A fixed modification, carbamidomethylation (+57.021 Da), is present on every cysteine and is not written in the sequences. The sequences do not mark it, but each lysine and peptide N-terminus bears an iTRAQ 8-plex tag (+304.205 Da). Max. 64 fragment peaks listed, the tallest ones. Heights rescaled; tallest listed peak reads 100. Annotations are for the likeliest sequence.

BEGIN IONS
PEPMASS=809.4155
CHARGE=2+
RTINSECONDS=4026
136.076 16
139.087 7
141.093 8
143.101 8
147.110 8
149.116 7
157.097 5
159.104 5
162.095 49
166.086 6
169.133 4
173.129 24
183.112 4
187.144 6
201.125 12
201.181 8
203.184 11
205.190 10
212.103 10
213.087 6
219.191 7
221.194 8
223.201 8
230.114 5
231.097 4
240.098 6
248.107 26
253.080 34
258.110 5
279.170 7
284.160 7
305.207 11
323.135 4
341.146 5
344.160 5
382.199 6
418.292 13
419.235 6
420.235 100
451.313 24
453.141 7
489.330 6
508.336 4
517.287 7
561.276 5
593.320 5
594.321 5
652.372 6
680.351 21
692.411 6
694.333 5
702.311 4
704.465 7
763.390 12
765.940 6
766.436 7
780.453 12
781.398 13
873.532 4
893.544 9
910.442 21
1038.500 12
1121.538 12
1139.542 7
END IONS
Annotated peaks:
m/z 166.09: y1 +F
m/z 279.17: y2 +L
m/z 420.24: b1 +D
m/z 517.29: b2 +P
m/z 680.35: b3 +Y
m/z 781.40: b4 +T
m/z 910.44: b5 +E
m/z 1038.50: b6 +Q
m/z 1139.54: b7 +T
m/z 763.39: b4-H2O
m/z 1121.54: b7-H2O
m/z 136.08: imm. Y
Suggested sequence: DPYTEQTISLF [99%]
Modifications: only the fixed ones
Molecular formula: C67[13C]7H112N15[15N]O24
Calculated monoisotopic mass: 1616.8241 Da
Mass error: -4.7 ppm
Backbone bonds with an ion: 9 of 10
Specificity: one end was not made by the enzyme

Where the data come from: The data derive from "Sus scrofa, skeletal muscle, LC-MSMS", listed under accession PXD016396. Sample organism: Sus scrofa domesticus. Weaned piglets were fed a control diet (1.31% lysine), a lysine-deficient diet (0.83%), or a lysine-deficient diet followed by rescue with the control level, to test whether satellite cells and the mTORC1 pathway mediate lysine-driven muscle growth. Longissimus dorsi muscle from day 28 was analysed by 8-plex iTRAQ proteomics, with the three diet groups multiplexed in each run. The digestion used trypsin. Tandem mass spectra were obtained on Orbitrap Fusion by means of HCD fragmentation.